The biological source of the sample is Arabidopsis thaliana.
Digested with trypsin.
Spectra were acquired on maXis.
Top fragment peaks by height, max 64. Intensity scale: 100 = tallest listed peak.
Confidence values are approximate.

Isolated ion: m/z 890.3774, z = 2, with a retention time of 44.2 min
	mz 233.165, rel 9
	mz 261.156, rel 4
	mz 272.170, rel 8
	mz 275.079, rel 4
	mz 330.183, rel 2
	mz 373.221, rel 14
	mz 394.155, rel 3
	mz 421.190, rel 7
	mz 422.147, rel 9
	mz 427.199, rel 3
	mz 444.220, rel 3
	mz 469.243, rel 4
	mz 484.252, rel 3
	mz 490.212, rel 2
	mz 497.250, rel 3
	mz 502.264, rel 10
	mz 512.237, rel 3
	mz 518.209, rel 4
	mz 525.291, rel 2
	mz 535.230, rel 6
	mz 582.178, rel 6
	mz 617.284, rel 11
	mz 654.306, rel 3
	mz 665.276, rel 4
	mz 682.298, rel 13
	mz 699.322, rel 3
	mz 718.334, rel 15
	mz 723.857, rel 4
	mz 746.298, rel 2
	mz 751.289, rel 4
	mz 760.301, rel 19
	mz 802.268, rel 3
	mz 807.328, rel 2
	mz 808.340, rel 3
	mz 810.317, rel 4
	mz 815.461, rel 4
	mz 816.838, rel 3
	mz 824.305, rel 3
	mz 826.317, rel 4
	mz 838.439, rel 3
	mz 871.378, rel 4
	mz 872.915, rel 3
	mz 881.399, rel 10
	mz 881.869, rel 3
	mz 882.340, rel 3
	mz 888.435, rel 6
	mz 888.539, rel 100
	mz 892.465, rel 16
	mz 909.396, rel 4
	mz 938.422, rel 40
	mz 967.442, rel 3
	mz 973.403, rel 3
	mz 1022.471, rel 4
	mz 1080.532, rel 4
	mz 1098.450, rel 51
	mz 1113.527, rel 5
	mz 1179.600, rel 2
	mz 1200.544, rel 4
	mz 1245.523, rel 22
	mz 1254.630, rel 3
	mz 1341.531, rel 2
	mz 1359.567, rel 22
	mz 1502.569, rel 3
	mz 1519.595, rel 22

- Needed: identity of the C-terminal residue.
  Residue: arginine (R).

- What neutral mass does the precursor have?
  From (m/z − 1.00728) × 2 we get 1778.740 Da.

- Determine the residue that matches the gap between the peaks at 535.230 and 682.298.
  The spacing comes out at 147.068. That corresponds to phenylalanine (F), residue mass 147.068.

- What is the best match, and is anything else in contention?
  FIC[+57.0215]NFC[+57.0215]GYTDETPR 99%

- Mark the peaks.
  233.165 a2; 261.156 b2; 272.170 y2; 275.079 int(C[+57.0215]N); 373.221 y3; 421.190 b3; 422.147 int(C[+57.0215]NF); 484.252 y4-H2O; 502.264 y4; 518.209 b4-NH3; 535.230 b4; 582.178 int(C[+57.0215]NFC[+57.0215]); 617.284 y5; 654.306 a5; 665.276 b5-NH3; 682.298 b5; 718.334 y6; 751.289 y12-H2O^2; 760.301 y12^2; 808.340 y13-NH3^2; 816.838 y13^2; 881.399 y7; 881.869 parent-NH3^2; 882.340 b7-NH3; 938.422 y8; 1098.450 y9; 1245.523 y10; 1341.531 y11-H2O; 1359.567 y11; 1502.569 y12-NH3; 1519.595 y12